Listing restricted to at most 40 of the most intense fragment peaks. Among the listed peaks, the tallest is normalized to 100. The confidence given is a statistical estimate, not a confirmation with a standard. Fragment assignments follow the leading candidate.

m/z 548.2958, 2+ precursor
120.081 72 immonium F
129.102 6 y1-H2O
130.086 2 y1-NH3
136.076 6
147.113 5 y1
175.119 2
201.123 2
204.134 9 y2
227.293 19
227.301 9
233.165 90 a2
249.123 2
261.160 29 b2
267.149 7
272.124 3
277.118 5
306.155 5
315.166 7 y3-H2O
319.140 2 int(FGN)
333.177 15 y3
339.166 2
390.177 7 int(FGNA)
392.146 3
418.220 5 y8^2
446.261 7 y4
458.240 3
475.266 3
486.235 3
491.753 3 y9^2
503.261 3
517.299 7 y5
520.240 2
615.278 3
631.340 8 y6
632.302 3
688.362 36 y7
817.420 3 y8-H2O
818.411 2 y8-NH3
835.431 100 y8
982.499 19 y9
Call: LFFGNAIEGK [99%]
Chemical formula: C52H78N12O14; Calculated mass: 1094.5760 Da; Share of listed intensity explained: 83%; Bond coverage: 9 of 9; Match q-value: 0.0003; Residues whose order the peaks leave open: none

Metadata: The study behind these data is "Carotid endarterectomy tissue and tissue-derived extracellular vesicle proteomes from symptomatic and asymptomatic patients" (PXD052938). Organism(s): Homo sapiens. Carotid endarterectomy specimens from symptomatic and asymptomatic patients were dissected into the maximally diseased plaque zone and adjacent marginal zones. Extracellular vesicles were isolated from each region and profiled by label-free proteomics alongside a subset of intact tissues. The aim is to see how the plaque vesicle proteome differs by symptom status and tissue region. Proteins were subjected to digestion with trypsin. These are HCD spectra acquired on Orbitrap Exploris 480.